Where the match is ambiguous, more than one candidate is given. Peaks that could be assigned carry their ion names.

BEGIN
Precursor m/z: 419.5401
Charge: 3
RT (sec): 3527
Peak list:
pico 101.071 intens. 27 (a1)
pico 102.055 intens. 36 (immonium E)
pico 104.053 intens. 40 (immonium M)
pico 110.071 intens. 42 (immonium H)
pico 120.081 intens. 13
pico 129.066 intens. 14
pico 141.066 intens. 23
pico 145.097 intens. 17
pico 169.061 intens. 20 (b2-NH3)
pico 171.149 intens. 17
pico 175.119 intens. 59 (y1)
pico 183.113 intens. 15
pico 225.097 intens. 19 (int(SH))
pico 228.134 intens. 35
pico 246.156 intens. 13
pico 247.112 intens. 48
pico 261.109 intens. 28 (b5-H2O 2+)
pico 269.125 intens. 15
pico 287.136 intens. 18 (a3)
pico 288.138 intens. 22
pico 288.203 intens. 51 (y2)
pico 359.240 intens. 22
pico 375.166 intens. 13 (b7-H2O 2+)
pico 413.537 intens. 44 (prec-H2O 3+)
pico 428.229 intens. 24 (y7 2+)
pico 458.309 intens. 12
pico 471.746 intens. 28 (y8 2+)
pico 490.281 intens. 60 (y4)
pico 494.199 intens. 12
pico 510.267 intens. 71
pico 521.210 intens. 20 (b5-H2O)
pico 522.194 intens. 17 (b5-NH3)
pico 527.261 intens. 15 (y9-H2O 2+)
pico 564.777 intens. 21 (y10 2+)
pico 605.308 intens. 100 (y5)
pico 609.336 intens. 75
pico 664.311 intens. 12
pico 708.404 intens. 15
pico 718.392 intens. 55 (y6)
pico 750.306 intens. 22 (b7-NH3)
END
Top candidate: QGESHLDAMLR, very high
Modified residues: none | Monoisotopic mass: 1255.5979 Da | Matched intensity: 63% | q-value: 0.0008

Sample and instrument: Sample details: organism: Phelipanche ramosa; material: seeds. The peptides result from digestion with trypsin. Acquisition: HCD on Orbitrap Exploris 240.